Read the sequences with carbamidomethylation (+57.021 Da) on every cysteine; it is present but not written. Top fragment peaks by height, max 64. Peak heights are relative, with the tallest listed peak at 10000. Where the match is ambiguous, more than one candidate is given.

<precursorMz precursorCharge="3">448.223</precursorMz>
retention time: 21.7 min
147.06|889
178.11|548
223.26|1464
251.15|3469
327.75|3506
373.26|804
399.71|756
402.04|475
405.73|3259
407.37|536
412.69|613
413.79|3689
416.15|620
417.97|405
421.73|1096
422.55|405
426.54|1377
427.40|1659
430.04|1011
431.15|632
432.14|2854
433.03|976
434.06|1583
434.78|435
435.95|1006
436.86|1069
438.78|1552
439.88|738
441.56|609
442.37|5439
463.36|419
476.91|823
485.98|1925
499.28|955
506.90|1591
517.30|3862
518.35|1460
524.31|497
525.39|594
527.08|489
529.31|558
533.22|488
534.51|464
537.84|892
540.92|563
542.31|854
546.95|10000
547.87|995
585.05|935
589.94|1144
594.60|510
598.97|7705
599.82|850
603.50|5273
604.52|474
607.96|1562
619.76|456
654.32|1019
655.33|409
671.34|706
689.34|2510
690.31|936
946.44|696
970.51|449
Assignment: HLGFSFHGSPEK
Match confidence: high
Mods: none; Formula: C62H87N17O17; Bonds covered: 8 of 11; Observed mass: 1341.647 Da
What each peak is: 147.06 y1; 373.26 y3; 517.30 y5; 654.32 y6; 327.75 y6++; 546.95 y10++; 603.50 y11++; 251.15 b2; 542.31 b5; 689.34 b6; 413.79 b7++; 970.51 b9; 485.98 b9++; 534.51 b10++; 598.97 b11++; 499.28 y5-H2O; 435.95 y8-H2O++; 537.84 y10-H2O++; 524.31 b5-H2O; 671.34 b6-H2O; 476.91 b9-H2O++; 589.94 b11-H2O++; 223.26 a2; 655.33 y6 M+1; 690.31 b6 M+1

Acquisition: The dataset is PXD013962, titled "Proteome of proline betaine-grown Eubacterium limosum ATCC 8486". Biological source: Eubacterium limosum. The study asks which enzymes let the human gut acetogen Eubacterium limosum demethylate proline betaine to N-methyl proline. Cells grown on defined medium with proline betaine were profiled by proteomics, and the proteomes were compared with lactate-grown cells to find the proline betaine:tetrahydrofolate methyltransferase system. Conditions of this sample: strain: ATCC 8486; material: cells; medium: defined medium with 50 mM proline betaine; treatment: growth substrate proline betaine. The peptides come from proteins digested with trypsin. Instrument of acquisition: Orbitrap Fusion. Expect fragment mass errors of up to 0.5 m/z.